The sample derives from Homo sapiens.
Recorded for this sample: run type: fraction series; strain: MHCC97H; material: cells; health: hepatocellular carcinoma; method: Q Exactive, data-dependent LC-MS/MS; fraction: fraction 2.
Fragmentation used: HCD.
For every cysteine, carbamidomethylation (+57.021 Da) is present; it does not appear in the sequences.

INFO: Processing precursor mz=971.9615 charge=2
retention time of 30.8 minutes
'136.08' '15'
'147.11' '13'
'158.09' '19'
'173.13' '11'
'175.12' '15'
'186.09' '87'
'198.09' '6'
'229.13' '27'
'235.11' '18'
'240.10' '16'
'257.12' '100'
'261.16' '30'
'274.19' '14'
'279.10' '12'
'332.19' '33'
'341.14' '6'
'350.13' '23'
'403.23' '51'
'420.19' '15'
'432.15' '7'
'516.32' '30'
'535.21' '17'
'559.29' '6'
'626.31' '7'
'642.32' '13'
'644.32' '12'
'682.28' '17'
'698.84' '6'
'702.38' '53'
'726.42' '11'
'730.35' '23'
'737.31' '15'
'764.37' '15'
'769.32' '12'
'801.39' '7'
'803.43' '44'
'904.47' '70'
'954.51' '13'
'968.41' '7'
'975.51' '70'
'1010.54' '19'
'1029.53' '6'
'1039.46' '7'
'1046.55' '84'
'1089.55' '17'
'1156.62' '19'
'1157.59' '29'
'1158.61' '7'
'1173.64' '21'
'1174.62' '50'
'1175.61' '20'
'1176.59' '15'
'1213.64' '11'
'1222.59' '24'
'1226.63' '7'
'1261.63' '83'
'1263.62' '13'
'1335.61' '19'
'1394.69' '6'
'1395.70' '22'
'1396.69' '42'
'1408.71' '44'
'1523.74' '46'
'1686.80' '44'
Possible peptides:
#1 NAAYDFSQAATTGELAANK: 99%
PTMs: none
Chemical formula: C83H127N23O31
Intensity explained: 69%
Bond coverage: 16 of 18
Protein: Melanoma-associated antigen D1 (MAGED1, Q9Y5V3)
Position in protein: 123-141
Protein's organism: Homo sapiens
Measured neutral mass: 1941.908 Da
Annotated peaks: 147.11 -> y1 | 261.16 -> y2 | 332.19 -> y3 | 403.23 -> y4 | 516.32 -> y5 | 702.38 -> y7 | 803.43 -> y8 | 904.47 -> y9 | 975.51 -> y10 | 1046.55 -> y11 | 1261.63 -> y13 | 1408.71 -> y14 | 1523.74 -> y15 | 1686.80 -> y16 | 186.09 -> b2 | 257.12 -> b3 | 420.19 -> b4 | 535.21 -> b5 | 682.28 -> b6 | 769.32 -> b7 | 968.41 -> b9 | 1039.46 -> b10 | 1029.53 -> y11-NH3 | 1157.59 -> y12-NH3 | 240.10 -> b3-NH3 | 158.09 -> a2 | 229.13 -> a3 | 235.11 -> internal AY | 279.10 -> internal YD | 350.13 -> internal AYD | 136.08 -> immonium Y